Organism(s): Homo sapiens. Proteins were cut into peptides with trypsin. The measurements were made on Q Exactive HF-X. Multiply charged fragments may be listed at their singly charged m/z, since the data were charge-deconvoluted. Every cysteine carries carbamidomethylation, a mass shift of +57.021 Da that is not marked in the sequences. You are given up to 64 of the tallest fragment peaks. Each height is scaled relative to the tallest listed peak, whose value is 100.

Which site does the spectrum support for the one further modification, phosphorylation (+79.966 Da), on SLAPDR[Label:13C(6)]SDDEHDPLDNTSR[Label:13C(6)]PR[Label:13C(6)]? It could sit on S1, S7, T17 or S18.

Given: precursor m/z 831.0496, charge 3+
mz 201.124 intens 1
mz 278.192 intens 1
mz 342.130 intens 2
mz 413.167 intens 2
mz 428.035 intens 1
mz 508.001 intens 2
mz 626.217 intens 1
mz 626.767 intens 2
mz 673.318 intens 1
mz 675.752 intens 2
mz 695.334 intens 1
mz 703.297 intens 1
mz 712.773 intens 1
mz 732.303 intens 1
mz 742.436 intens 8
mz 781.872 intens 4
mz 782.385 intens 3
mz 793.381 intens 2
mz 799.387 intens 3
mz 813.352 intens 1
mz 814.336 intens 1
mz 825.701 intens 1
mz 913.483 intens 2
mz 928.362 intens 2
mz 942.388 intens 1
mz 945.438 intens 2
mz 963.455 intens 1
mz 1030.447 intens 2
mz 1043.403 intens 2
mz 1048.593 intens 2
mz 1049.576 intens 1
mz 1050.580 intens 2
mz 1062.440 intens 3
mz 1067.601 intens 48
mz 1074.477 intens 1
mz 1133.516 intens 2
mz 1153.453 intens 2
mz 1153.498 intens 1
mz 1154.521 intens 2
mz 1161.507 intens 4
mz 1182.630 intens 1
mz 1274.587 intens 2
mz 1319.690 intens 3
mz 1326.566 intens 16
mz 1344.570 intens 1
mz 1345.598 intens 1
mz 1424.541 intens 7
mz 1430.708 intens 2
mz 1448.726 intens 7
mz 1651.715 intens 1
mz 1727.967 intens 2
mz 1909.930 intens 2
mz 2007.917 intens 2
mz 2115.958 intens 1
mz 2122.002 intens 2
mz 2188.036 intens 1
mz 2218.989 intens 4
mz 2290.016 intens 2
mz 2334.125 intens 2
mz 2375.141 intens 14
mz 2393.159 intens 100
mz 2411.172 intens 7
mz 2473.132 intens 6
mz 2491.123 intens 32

b2 at 201.124 and y16 at 2007.917: consistent with S7, not with S1. The fragment evidence, y6 at 742.436, y9 at 1067.601 and b12 at 1424.541, agrees with S7 but not with T17. Judged by y6 at 742.436, y9 at 1067.601 and b12 at 1424.541, the fit is to S7 and not to S18. It is on S7, making the peptide SLAPDR[Label:13C(6)]S[Phospho]DDEHDPLDNTSR[Label:13C(6)]PR[Label:13C(6)].

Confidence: fairly confident
Marked peaks: {"201.124": "b2", "278.192": "y2", "712.773": "b12++", "742.436": "y6", "782.385": "y13++", "813.352": "b7", "945.438": "b9-H3PO4", "1043.403": "b9", "1049.576": "y9-H2O", "1050.580": "y9-NH3", "1067.601": "y9", "1074.477": "b10-H3PO4", "1182.630": "y10", "1319.690": "y11", "1326.566": "b12-H3PO4", "1424.541": "b12", "1430.708": "y12-H2O", "1448.726": "y12", "1651.715": "b15-H3PO4", "1909.930": "y16-H3PO4", "2007.917": "y16", "2115.958": "b19-H3PO4", "2122.002": "y18-H3PO4", "2491.123": "precursor"}